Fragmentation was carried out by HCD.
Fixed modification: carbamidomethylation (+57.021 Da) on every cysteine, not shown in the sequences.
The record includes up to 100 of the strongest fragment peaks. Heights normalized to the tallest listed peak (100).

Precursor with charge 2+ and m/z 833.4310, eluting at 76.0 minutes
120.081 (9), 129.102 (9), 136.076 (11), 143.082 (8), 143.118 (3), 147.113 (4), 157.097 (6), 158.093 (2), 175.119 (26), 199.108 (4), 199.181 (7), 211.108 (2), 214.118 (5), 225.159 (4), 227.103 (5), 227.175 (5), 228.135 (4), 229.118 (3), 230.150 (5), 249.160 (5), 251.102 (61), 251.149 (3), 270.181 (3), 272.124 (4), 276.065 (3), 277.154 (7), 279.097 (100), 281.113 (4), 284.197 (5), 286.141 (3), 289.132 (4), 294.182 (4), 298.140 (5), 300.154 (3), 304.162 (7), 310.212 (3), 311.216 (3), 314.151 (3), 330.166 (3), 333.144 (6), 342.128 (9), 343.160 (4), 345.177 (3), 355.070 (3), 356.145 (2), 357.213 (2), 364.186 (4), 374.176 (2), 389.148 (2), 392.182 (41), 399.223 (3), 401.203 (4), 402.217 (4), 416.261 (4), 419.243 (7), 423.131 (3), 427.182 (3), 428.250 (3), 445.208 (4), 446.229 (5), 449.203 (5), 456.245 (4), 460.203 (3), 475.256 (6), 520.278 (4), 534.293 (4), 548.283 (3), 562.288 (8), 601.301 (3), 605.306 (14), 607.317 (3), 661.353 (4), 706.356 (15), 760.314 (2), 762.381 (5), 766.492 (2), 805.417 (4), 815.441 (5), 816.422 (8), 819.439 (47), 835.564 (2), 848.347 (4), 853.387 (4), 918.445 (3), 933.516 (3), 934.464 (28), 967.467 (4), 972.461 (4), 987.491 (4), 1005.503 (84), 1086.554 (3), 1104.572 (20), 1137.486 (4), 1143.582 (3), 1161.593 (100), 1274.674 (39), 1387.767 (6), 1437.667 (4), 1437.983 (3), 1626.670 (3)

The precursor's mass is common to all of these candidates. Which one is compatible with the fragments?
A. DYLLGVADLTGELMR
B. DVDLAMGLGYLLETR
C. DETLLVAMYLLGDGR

A (DYLLGVADLTGELMR).

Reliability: 99%
What each peak is: y1 175.12 | y3 419.24 | y4 548.28 | y5 605.31 | y6 706.36 | y7 819.44 | y8 934.46 | y9 1005.50 | y10 1104.57 | y11 1161.59 | y12 1274.67 | y13 1387.77 | b2 279.10 | b3 392.18 | b5 562.29 | b6 661.35 | y1-NH3 158.09 | y2-NH3 289.13 | y3-NH3 402.22 | y9-H2O 987.49 | y10-H2O 1086.55 | y11-H2O 1143.58 | a2 251.10 | a3 364.19 | a5 534.29 | int(GV-CO) 129.10 | int(GV) 157.10 | int(LL-CO) 199.18 | int(LL) 227.18 | int(GVA) 228.14 | int(DL) 229.12 | int(YL-CO) 249.16 | int(LGV) 270.18 | int(YL) 277.15 | int(LLG) 284.20 | int(VAD) 286.14 | int(ADL) 300.15 | int(DLT) 330.17 | int(GVAD) 343.16 | int(ELM) 374.18 | int(VADL) 399.22 | int(ADLT) 401.20 | imm Y 136.08